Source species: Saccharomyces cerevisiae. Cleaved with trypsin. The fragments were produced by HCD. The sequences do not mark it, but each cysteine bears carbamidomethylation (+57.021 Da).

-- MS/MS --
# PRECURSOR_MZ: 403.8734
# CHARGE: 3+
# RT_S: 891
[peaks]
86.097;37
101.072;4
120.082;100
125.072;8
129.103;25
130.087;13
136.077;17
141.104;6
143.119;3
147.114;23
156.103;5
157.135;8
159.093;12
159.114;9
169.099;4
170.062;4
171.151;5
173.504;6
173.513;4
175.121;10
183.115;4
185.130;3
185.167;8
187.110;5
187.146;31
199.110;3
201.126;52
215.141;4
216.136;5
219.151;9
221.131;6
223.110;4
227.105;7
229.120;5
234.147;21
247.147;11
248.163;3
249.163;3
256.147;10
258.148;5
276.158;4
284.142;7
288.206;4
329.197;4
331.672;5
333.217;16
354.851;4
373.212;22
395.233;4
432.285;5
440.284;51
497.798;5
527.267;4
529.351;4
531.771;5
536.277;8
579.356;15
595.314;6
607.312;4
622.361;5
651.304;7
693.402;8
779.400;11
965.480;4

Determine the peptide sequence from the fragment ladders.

The precursor's neutral mass is 1208.598 Da, given m/z 403.8734 and charge 3+.

The y series goes from the C-terminus, and its starting value is water plus a proton (19.018):
y1 147.114: +128.096 = K
y2 276.158: +129.044 = E
y3 373.212: +97.054 = P
y4 536.277: +163.065 = Y
y5 651.304: +115.027 = D
y6 779.400: +128.096 = K
y7 965.480: +186.080 = W
Interval from the last y ion to the full peptide (MH+): 244.13 = a mass that would fit F + P, or L/I + M

Together the steps give [244.13 Da]WKDYPEK, with each open stretch written as its mass.

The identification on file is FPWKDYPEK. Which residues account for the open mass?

244.13 Da is FP, whose residues add up to 244.121.
Its calculated mass is 1208.587 Da, and the precursor gives 1208.598.

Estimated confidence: high, 99%
Assignments: immonium F at 120.08; y1-H2O at 129.10; y1-NH3 at 130.09; immonium Y at 136.08; y1 at 147.11; immonium W at 159.09; y3 2+ at 187.11; y2-H2O at 258.15; y2 at 276.16; y8 3+ at 354.85; y3 at 373.21; PWKD internal at 527.27; y8 2+ at 531.77; y4 at 536.28; y5 at 651.30; y6 at 779.40; y7 at 965.48